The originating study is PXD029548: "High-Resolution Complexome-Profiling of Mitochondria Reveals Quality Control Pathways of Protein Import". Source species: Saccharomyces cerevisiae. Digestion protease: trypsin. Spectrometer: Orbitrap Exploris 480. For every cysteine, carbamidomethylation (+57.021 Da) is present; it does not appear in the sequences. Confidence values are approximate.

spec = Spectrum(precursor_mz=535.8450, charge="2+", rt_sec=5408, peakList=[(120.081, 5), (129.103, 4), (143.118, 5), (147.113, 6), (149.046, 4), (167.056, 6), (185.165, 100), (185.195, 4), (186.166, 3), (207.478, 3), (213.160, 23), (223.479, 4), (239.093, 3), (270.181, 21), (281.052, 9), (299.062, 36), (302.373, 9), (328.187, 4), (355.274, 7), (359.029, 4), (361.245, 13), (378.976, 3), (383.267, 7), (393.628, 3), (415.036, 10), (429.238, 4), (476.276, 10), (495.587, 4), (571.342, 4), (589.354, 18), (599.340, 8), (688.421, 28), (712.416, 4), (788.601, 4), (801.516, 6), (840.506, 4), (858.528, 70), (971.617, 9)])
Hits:
1. VIGIVLDTLK (firm)
Formula: C50H91N11O14
Theoretical neutral mass: 1069.6747 Da
Mass error: +0.7 ppm
Explained intensity: 70%
Cleavages seen: 8 of 9
Organism: Saccharomyces cerevisiae
Precursor neutral mass: 1069.675 Da
Peak assignments:
129.10,y1-H2O
147.11,y1
185.17,a2
186.17,a2 13C
213.16,b2
270.18,b3
328.19,internal VLD
361.25,y3
383.27,b4
476.28,y4
571.34,y5-H2O
589.35,y5
688.42,y6
801.52,y7
840.51,y8-H2O
858.53,y8
971.62,y9